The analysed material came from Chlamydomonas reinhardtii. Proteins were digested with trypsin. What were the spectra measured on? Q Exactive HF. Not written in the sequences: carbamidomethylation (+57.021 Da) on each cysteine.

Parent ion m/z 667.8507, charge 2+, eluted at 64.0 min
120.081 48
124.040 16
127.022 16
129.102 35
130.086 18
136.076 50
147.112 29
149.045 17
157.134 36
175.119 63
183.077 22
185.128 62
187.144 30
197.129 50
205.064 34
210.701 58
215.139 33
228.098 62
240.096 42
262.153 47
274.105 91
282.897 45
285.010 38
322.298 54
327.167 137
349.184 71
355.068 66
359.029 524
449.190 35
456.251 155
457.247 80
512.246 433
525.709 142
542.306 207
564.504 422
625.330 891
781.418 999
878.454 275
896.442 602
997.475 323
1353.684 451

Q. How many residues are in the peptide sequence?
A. Number of residues: 12.

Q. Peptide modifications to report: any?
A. Yes, it carries cyclisation to pyroglutamate on the N-terminus.

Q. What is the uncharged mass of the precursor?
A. Taking the proton mass 1.00728 off the m/z and then multiplying by 2 gives 1333.687 Da.

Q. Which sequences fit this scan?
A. [Gln->pyro-Glu]-QILTDGVLYSSR, probability 99%

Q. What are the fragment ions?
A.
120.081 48 none
124.040 16 none
127.022 16 none
129.102 35 none
130.086 18 none
136.076 50 immonium Y
147.112 29 none
149.045 17 none
157.134 36 none
175.119 63 y(1)
183.077 22 none
185.128 62 none
187.144 30 int(LT-CO)
197.129 50 a(2)
205.064 34 none
210.701 58 none
215.139 33 int(LT)
228.098 62 none
240.096 42 none
262.153 47 y(2)
274.105 91 int(TDG)
282.897 45 none
285.010 38 none
322.298 54 none
327.167 137 none
349.184 71 y(3)
355.068 66 none
359.029 524 none
449.190 35 none
456.251 155 none
457.247 80 none
512.246 433 y(4)
525.709 142 none
542.306 207 none
564.504 422 none
625.330 891 y(5)
781.418 999 y(7)
878.454 275 none
896.442 602 y(8)
997.475 323 none
1353.684 451 none